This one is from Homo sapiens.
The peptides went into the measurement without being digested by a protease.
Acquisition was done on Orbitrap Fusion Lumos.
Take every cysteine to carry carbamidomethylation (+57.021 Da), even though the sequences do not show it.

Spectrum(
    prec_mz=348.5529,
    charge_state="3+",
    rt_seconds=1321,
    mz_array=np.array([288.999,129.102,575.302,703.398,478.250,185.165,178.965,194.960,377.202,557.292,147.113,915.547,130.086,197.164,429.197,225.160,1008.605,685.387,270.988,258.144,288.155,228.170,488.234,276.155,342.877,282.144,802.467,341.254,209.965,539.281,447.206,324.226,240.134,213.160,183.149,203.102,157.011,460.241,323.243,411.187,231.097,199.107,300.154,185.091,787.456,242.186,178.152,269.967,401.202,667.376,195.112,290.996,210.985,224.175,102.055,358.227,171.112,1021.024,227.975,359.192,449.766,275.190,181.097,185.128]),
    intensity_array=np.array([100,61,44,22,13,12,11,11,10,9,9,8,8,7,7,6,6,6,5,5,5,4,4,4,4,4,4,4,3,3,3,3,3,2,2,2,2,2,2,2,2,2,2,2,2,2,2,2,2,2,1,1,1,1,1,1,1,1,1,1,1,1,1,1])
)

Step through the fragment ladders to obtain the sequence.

With m/z 348.5529 and charge 3+, the precursor has a neutral mass of 1042.637 Da.

Reading from the C-terminal end, the y series starts at water plus a proton (19.018):
y1 147.113: +128.095 = K
y2 276.155: +129.042 = E
y3 377.202: +101.047 = T
y4 478.250: +101.048 = T
y5 575.302: +97.052 = P
y6 703.398: +128.096 = K
y7 802.467: +99.069 = V
y8 915.547: +113.080 = L/I
From the last y ion to the intact peptide (MH+): 128.10 = K

For the b series, read from the N-terminus and start from a proton (1.007):
b2 242.186: +241.179 = perhaps K + L/I (order unknown)
b3 341.254: +99.068 = V

The match is the peptide KLVKPTTEK. Its calculated mass is 1042.639 Da. The masses do not tell L from I, so that choice is not read from the ladders.

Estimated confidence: 99%
Annotated peaks: 102.055 (immonium E), 129.102 (y_1-H2O), 130.086 (y_1-NH3), 147.113 (y_1), 224.175 (b_2-H2O), 225.160 (b_2-NH3), 242.186 (b_2), 258.144 (y_2-H2O), 275.190 (b_5-NH3++), 276.155 (y_2), 282.144 (int. PTT-H2O), 288.155 (y_5++), 300.154 (int. PTT), 323.243 (b_3-H2O), 324.226 (b_3-NH3), 341.254 (b_3), 342.877 (precursor-NH3+++), 359.192 (y_3-H2O), 377.202 (y_3), 429.197 (int. PTTE), 449.766 (y_8-NH3++), 460.241 (y_4-H2O), 478.250 (y_4), 557.292 (y_5-H2O), 575.302 (y_5), 685.387 (y_6-H2O), 703.398 (y_6), 802.467 (y_7), 915.547 (y_8)